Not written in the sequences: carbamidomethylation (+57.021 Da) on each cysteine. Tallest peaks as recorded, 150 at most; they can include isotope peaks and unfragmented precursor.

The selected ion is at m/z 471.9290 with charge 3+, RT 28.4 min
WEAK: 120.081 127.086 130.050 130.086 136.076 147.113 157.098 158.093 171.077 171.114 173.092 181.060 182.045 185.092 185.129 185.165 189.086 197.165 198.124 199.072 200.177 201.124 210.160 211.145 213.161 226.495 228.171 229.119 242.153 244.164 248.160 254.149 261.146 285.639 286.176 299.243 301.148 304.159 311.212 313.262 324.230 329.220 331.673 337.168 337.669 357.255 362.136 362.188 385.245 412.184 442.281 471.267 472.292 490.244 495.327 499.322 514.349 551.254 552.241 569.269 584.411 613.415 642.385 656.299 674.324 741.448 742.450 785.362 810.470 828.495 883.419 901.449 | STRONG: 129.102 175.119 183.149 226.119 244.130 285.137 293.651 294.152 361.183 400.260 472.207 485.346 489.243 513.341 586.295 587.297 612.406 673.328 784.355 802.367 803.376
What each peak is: 175.119 y1 +R | 304.159 y2 +E | 361.183 y3 +G | 489.243 y4 +Q | 586.295 y5 +P | 293.651 y5++ | 673.328 y6 +S | 337.168 y6++ | 802.367 y7 +E | 901.449 y8 +V | 228.171 b2 +KV | 329.220 b3 +T | 400.260 b4 +A | 513.341 b5 +I | 612.406 b6 +V | 741.448 b7 +E | 828.495 b8 +S | 158.093 y1-NH3 | 569.269 y5-NH3 | 285.137 y5-NH3++ | 656.299 y6-NH3 | 784.355 y7-H2O | 883.419 y8-H2O | 210.160 b2-H2O | 211.145 b2-NH3 | 311.212 b3-H2O | 495.327 b5-H2O | 810.470 b8-H2O | 200.177 a2 | 485.346 a5 | 584.411 a6 | 157.098 int(SP-CO) | 173.092 int(TA) | 185.092 int(SP) | 185.129 int(AI) | 185.165 int(IV-CO) | 198.124 int(PQ-CO) | 201.124 int(VT) | 213.161 int(IV) | 226.119 int(PQ) | 229.119 int(VE) | 286.176 int(TAI) | 385.245 int(VTAI) | 412.184 int(PQGE) | 285.639 y5-NH3++ isotope | 294.152 y5++ isotope | 337.669 y6++ isotope | 362.188 y3 isotope | 490.244 y4 isotope | 587.297 y5 isotope | 613.415 b6 isotope | 742.450 b7 isotope | 785.362 y7-H2O isotope | 803.376 y7 isotope
Assignment: KVTAIVESPQGER, probability 0.99
Modified residues: none
Calculated mass: 1412.7623 Da
Precursor error: +2.0 ppm
Backbone bonds with an ion: 11 of 12
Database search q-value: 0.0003
Observed mass: 1412.765 Da
Order not shown by the fragments: K1-V2

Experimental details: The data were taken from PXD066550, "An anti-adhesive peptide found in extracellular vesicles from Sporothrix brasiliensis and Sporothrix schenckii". The sample comes from Sporothrix sp. Protease for the digest: trypsin. Note that the data were acquired on Orbitrap Exploris 480 with HCD fragmentation.